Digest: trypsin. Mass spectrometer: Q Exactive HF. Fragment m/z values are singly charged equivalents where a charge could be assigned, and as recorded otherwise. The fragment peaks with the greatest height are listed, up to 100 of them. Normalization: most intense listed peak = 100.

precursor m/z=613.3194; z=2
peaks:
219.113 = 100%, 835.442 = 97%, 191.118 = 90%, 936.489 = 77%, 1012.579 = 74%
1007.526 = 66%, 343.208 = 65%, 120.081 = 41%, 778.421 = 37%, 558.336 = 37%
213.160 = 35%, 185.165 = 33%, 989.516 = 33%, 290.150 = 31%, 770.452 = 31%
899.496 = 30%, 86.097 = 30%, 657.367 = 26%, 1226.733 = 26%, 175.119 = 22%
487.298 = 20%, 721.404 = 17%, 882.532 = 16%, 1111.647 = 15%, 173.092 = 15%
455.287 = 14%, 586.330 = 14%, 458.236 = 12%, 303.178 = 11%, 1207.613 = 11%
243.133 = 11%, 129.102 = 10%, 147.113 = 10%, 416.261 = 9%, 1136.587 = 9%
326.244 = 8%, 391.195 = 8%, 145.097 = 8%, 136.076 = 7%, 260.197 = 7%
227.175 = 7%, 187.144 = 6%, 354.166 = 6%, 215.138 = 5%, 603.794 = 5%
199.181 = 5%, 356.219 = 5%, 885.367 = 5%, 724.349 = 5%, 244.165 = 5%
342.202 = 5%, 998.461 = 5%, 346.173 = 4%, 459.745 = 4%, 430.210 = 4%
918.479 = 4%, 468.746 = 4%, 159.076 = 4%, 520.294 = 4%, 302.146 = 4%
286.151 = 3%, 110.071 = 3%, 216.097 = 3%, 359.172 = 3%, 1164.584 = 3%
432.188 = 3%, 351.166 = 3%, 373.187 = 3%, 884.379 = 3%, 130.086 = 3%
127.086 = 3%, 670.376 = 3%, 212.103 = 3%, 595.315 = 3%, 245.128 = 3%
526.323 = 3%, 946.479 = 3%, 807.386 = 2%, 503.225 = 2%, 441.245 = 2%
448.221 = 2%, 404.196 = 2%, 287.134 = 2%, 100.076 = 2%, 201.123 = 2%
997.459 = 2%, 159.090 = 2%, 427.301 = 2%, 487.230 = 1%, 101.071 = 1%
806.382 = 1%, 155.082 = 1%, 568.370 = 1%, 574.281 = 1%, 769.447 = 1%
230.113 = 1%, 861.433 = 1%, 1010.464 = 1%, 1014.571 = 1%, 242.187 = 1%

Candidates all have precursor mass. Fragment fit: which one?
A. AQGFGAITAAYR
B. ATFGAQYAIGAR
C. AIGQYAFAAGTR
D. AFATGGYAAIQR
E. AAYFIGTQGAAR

Final answer: D, AFATGGYAAIQR. Matched b and y ions by option: 2 for A, 7 for B, 1 for C, 15 for D and 1 for E.

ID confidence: 99%
Matched peaks: 175.119 (y_1) | 303.178 (y_2) | 416.261 (y_3) | 487.298 (y_4) | 558.336 (y_5) | 721.404 (y_6) | 778.421 (y_7) | 835.442 (y_8) | 936.489 (y_9) | 468.746 (y_9^2) | 1007.526 (y_10) | 219.113 (b_2) | 290.150 (b_3) | 391.195 (b_4) | 448.221 (b_5) | 286.151 (y_2-NH3) | 918.479 (y_9-H2O) | 459.745 (y_9-H2O^2) | 989.516 (y_10-H2O) | 1136.587 (y_11-H2O) | 373.187 (b_4-H2O) | 430.210 (b_5-H2O) | 487.230 (b_6-H2O) | 191.118 (a_2) | 145.097 (internal AT-CO) | 155.082 (internal AT-H2O) | 159.076 (internal TG) | 173.092 (internal AT) | 212.103 (internal ATG-H2O) | 216.097 (internal TGG) | 230.113 (internal ATG) | 287.134 (internal ATGG) | 86.097 (immonium L/I) | 101.071 (immonium Q) | 120.081 (immonium F) | 136.076 (immonium Y)